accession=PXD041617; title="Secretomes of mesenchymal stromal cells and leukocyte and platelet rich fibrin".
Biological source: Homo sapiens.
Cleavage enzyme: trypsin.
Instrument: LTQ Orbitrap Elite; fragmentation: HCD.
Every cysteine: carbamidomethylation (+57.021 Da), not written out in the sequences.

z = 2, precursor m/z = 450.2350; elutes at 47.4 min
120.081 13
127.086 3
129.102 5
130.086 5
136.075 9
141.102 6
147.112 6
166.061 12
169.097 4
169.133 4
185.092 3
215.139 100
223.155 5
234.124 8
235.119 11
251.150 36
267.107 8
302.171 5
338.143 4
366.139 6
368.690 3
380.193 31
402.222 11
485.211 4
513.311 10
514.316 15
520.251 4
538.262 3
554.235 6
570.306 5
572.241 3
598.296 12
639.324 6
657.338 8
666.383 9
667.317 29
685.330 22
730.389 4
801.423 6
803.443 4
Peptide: LHEAFSPV 95%
PTMs: none
Calculated mass: 898.4549 Da
Precursor error: +0.6 ppm
Matched intensity: 63%
From protein: Coagulation factor XII (F12, P00748)
Residues: 449-456
Taxon: Homo sapiens
Specificity: one end was not made by the enzyme
Fragment matches:
215.139,y2+
302.171,y3+
251.150,b2+
380.193,b3+
598.296,b5+
685.330,b6+
667.317,b6-H2O+
223.155,a2+
570.306,a5+
657.338,a6+
185.092,SP internal
267.107,HE internal
338.143,HEA internal
485.211,HEAF internal
120.081,immonium F